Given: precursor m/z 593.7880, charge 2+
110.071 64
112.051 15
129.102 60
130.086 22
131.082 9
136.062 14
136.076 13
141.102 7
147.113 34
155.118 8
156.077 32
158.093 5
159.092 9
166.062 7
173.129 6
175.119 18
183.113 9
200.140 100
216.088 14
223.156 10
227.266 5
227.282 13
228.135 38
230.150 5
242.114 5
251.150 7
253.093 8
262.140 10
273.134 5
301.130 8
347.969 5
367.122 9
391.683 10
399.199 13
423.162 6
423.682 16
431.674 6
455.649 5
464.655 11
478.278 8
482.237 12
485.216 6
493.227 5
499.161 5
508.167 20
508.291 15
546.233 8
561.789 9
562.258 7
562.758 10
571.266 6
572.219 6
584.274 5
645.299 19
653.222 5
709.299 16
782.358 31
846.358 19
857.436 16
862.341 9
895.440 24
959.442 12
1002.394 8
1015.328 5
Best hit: NIIHYM[+15.9949]HDK
Chance of being right: 0.75
Alternative assignments: NLIHYM[+15.9949]HDK - 0.20
Measured neutral mass: 1185.561 Da
Assigned peaks, taking the likeliest candidate: y1 +K = 147.11, y2 +D = 262.14, y3 +H = 399.20, y4 +M[+15.9949] = 546.23, y5 +Y = 709.30, y6 +H = 846.36, y6^2 = 423.68, y7 +I = 959.44, b2 +NI = 228.14, b4 +IH = 478.28, y1-18 = 129.10, y1-17 = 130.09, y4-64 = 482.24, y5-64 = 645.30, y6-64 = 782.36, y6-64^2 = 391.68, y7-64 = 895.44, a2 = 200.14, prec-64^2 = 561.79, internal IH-28 = 223.16, internal IH = 251.15, internal HD = 253.09, internal HY-28 = 273.13, internal HY = 301.13, imm H = 110.07, imm Y = 136.08

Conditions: For digestion, trypsin was used. These are HCD spectra.